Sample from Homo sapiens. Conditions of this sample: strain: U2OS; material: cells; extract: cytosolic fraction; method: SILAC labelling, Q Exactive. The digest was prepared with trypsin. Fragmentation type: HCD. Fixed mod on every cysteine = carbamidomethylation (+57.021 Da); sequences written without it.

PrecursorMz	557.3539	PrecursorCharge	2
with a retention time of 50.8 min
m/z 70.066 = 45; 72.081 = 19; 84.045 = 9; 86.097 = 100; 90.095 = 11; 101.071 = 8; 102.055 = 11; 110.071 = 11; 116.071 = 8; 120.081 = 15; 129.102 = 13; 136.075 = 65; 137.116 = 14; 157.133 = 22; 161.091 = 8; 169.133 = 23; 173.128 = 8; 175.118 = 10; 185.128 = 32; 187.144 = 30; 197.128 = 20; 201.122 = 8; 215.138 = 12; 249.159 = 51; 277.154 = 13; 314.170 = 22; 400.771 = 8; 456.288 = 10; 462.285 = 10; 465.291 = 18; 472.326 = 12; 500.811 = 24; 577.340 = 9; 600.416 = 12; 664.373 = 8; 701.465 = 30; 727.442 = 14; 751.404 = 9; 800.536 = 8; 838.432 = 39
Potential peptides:
1) LAEVTKVVVR (firm, 99%)
Formula: C50H92N14O14; Error: +1.3 ppm; Intensity explained: 45%; Bond coverage: 7 of 9; Organism: Homo sapiens; Order not shown by the fragments: none
Matched peaks: {"175.12": "y1+", "472.33": "y4+", "600.42": "y5+", "701.47": "y6+", "800.54": "y7+", "400.77": "y7++", "465.29": "y8++", "500.81": "y9++", "185.13": "b2+", "314.17": "b3+", "456.29": "y8-H2O++", "157.13": "a2+", "173.13": "int VT-CO", "201.12": "int VT", "72.08": "imm(V)", "84.05": "imm(E-H2O)", "86.10": "imm(L/I)", "102.06": "imm(E)"}